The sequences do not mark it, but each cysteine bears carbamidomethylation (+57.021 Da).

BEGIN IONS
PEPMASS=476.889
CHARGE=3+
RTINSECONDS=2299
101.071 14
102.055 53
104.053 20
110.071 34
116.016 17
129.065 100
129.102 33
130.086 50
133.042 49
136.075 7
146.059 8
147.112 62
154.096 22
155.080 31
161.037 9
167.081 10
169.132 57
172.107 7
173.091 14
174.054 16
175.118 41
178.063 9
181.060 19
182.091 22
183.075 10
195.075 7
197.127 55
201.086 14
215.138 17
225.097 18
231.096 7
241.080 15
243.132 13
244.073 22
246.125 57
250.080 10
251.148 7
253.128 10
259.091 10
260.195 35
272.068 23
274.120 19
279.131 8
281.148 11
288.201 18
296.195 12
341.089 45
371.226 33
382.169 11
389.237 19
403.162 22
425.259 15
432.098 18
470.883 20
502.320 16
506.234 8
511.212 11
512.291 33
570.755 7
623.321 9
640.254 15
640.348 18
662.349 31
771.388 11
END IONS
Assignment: QAAEEEMQSHLR (99%)
Modifications: none | Molecular formula: C57H93N19O22S | Calculated mass: 1427.6463 Da | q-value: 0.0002 | Protein match: ATP synthase-coupling factor 6, mitochondrial (Bma-atp-4, A0A0J9XN77)
Annotation: Imm-E 102.055, y1 175.118, Imm-H 110.071, y4 512.291, b2-H2O 182.091, prec-H2O+++ 470.883, Imm-M 104.053, y5 640.348, y2 288.201, y3 425.259, b6-H2O 640.254, a1 101.071, b5-H2O 511.212, y6 771.388, b4-H2O 382.169, b2-NH3 183.075, b3-H2O 253.128, y5-NH3 623.321, y8-H2O++ 506.234, a2 172.107, y9-H2O++ 570.755

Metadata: The sample originates from Brugia malayi. Recorded for this sample: material: microfilariae; time: microfilariae; treatment: PNGase F deglycosylation in 18O water; extract: total tryptic peptides (no enrichment). Proteolysis was carried out with trypsin. Spectra were recorded on Q Exactive using HCD fragmentation.